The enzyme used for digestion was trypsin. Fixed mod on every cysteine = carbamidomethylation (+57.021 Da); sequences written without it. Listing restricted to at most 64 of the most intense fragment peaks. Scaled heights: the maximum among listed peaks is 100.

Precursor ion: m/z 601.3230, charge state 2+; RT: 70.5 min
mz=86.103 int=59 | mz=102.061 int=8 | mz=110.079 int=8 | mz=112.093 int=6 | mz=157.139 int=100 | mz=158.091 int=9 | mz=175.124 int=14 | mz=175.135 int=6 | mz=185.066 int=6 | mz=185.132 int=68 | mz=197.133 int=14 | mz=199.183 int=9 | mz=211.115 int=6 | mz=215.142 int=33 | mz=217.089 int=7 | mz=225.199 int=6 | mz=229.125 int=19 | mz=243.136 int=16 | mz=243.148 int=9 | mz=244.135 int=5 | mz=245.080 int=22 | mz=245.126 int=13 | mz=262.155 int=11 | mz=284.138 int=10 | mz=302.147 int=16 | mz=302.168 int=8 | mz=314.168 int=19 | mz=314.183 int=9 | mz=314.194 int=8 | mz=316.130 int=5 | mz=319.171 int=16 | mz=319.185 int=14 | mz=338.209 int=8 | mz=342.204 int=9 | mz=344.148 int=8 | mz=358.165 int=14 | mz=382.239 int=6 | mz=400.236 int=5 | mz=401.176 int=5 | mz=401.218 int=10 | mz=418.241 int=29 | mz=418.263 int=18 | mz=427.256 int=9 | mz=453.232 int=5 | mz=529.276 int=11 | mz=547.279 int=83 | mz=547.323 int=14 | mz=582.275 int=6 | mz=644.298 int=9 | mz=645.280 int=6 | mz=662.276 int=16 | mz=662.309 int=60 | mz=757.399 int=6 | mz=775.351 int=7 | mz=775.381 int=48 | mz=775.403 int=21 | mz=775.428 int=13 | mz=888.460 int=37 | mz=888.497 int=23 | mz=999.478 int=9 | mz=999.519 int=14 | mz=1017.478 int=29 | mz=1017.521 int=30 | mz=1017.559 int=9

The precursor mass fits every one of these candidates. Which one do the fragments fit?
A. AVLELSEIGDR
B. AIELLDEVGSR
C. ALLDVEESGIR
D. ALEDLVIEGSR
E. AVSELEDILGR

Choose B, AIELLDEVGSR. Totals of matched b and y ions: 1 for A, 12 for B, 3 for C, 7 for D and 1 for E.

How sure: 99%
What each peak is: y1 at 175.124; y2 at 262.155; y3 at 319.171; y4 at 418.241; y5 at 547.279; y6 at 662.309; y7 at 775.403; y8 at 888.497; y9 at 1017.521; b2 at 185.132; b3 at 314.168; b4 at 427.256; y1-NH3 at 158.091; y2-H2O at 244.135; y2-NH3 at 245.126; y3-NH3 at 302.147; y4-H2O at 400.236; y4-NH3 at 401.218; y5-H2O at 529.276; y6-H2O at 644.298; y6-NH3 at 645.280; y7-H2O at 757.399; y9-H2O at 999.519; a2 at 157.139; internal-IE-CO at 215.142; internal-IE at 243.136; internal-DE at 245.080; internal-LLD at 342.204; internal-DEV at 344.148; internal-LDE at 358.165